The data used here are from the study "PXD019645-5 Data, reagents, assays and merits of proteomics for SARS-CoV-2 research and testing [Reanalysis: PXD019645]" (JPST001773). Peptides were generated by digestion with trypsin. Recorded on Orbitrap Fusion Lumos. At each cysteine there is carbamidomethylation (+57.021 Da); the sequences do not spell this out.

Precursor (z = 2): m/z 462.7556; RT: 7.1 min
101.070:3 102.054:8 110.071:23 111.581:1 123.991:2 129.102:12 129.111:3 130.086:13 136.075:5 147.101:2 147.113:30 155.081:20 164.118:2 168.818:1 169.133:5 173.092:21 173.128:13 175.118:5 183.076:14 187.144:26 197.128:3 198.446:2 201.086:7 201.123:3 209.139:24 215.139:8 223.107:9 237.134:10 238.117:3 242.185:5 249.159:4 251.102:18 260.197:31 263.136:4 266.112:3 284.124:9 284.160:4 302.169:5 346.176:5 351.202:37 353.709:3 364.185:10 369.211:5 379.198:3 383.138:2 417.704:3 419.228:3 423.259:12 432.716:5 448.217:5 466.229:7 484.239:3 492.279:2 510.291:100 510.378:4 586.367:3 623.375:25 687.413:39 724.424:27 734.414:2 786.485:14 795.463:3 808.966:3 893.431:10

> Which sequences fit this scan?
EATISYIK
Reliability: 99%
Could also be: none in contention

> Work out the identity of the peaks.
102.05 = a1; 129.10 = y1-H2O; 130.09 = y1-NH3; 136.08 = immonium Y; 147.11 = y1; 173.09 = a2; 173.13 = internal-IS-CO; 183.08 = b2-H2O; 187.14 = internal-TI-CO; 197.13 = internal-TI-H2O; 201.09 = b2; 201.12 = internal-IS; 215.14 = internal-TI; 223.11 = internal-SY-CO; 242.19 = y2-H2O; 251.10 = internal-SY; 260.20 = y2; 284.12 = b3-H2O; 284.16 = internal-TIS-H2O; 302.17 = internal-TIS; 346.18 = internal-ISY-H2O; 353.71 = y6-H2O++; 364.19 = internal-ISY; 423.26 = y3; 484.24 = b5-H2O; 492.28 = y4-H2O; 510.29 = y4; 623.38 = y5; 724.42 = y6; 795.46 = y7

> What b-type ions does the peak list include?
b2.

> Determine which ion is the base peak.
The peak at m/z 510.291 comes from y4, that is, the last 4 residues (SYIK), charge 1+.

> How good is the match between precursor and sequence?
Since the calculated m/z is 462.7555, the error works out to +0.3 ppm.

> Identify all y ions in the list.
y1, y2, y3, y4, y5, y6 and y7.